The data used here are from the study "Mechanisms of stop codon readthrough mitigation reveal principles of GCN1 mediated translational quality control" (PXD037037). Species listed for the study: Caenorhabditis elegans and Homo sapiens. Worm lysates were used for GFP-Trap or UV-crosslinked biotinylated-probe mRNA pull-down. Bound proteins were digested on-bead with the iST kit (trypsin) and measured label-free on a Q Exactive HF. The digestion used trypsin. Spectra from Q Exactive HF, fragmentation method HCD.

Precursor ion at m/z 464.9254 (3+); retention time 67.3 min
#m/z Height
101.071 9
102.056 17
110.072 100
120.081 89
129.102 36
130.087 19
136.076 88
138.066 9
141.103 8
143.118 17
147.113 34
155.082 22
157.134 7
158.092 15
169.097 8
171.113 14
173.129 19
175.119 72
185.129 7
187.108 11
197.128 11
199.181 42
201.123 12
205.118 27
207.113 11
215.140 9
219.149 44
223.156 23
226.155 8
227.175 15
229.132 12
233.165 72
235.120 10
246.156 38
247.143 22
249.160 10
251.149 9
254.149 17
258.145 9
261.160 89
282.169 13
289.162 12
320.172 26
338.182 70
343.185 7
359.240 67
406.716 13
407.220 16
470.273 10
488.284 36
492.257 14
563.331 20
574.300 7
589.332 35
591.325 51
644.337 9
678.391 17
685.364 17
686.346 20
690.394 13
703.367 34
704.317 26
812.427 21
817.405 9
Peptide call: SLHPGVVNTELAR
Match confidence: firm, 99%
Lower-ranked matches: none
Modifications: none
Error: +1.6 ppm
Intensity explained: 48%
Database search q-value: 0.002
Observed mass: 1391.754 Da
Matched peaks: 102.06 [immonium E]; 110.07 [immonium H]; 155.08 [int(PG)]; 157.13 [int(LA-CO)]; 158.09 [y1-NH3]; 173.13 [a2]; 175.12 [y1]; 185.13 [int(LA)]; 201.12 [b2]; 223.16 [int(LH-CO)]; 229.13 [y2-NH3]; 235.12 [int(HP)]; 246.16 [y2]; 251.15 [int(LH)]; 254.15 [int(PGV)]; 320.17 [b3-H2O]; 338.18 [b3]; 343.19 [y6-H2O(2+)]; 359.24 [y3]; 470.27 [y4-H2O]; 488.28 [y4]; 492.26 [b5]; 563.33 [a6]; 589.33 [y5]; 591.33 [b6]; 685.36 [y6-H2O]; 686.35 [y6-NH3]; 690.39 [b7]; 703.37 [y6]